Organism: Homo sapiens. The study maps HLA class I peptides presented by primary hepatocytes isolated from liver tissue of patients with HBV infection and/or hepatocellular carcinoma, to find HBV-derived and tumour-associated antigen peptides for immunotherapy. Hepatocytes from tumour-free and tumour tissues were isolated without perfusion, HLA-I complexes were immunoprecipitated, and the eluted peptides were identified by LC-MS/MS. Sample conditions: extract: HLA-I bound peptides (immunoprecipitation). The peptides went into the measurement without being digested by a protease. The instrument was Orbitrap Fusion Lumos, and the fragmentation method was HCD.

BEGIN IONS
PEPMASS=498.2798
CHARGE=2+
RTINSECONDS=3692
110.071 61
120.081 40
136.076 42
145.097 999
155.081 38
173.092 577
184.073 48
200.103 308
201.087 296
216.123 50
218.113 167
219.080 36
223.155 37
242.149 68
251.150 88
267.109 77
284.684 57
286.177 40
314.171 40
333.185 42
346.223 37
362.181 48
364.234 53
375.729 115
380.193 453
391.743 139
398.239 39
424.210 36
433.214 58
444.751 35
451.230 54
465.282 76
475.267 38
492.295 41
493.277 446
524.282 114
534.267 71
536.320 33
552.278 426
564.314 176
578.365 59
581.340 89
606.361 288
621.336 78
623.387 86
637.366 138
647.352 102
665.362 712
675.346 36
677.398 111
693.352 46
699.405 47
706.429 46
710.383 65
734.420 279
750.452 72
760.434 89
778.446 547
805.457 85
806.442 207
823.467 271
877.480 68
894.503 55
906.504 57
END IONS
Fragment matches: {"y2": 218.113, "y5": 581.340, "y6": 710.383, "y7": 823.467, "y8": 894.503, "b2": 173.092, "b3": 286.177, "b5": 552.278, "b6": 665.362, "b6(2+)": 333.185, "b7": 778.446, "b8": 906.504, "y2-18": 200.103, "y2-17": 201.087, "y3-17": 314.171, "y5-17": 564.314, "y6-17": 693.352, "y7-18": 805.457, "y7-17": 806.442, "y8-17": 877.480, "b2-18": 155.081, "b5-18": 534.267, "b6-18": 647.352, "b7-18": 760.434, "b8-18(2+)": 444.751, "a2": 145.097, "a5": 524.282, "a6": 637.366, "a7": 750.452, "HI-28 internal": 223.155, "LQ internal": 242.149, "HI internal": 251.150, "EH internal": 267.109, "LEH-18 internal": 362.181, "HIL internal": 364.234, "LEH internal": 380.193, "ALEH internal": 451.230, "HILQ internal": 492.295, "LEHI internal": 493.277, "imm. H": 110.071}
Suggested sequence: TALEHILQA [0.99]
Modifications: none
Elemental formula: C44H74N12O14
Monoisotopic mass: 994.5447 Da
Share of listed intensity explained: 80%
Species: Homo sapiens
Measured neutral mass: 994.545 Da
Order not shown by the fragments: none